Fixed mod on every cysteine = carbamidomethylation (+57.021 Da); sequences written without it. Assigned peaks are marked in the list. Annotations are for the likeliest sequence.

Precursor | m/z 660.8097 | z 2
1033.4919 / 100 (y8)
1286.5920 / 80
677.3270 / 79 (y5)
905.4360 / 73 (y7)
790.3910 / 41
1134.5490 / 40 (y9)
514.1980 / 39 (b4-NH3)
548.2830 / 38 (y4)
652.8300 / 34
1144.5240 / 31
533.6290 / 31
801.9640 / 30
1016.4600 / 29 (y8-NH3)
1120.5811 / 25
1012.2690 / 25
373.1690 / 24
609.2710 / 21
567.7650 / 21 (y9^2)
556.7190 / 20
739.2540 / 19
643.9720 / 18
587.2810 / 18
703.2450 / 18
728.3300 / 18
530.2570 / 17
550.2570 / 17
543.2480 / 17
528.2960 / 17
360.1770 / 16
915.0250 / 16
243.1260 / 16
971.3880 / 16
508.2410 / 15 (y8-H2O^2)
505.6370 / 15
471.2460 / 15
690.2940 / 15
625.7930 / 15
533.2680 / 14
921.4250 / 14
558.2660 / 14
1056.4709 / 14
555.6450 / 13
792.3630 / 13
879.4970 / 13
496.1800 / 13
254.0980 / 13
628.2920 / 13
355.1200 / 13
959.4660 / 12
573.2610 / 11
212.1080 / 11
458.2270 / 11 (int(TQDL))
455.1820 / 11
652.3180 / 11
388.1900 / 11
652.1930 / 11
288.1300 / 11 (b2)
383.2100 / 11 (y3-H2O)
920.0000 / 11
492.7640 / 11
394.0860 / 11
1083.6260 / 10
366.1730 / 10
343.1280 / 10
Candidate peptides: {"WTQDLEFEPR": "firm, 99%"}
Mods: none; Molecular formula: C60H85N15O19; Calculated mass: 1319.6146 Da; Error: -7.4 ppm; Cleavages seen: 5 of 9; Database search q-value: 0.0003

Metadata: The digest was prepared with trypsin. These spectra were measured on timsTOF Pro.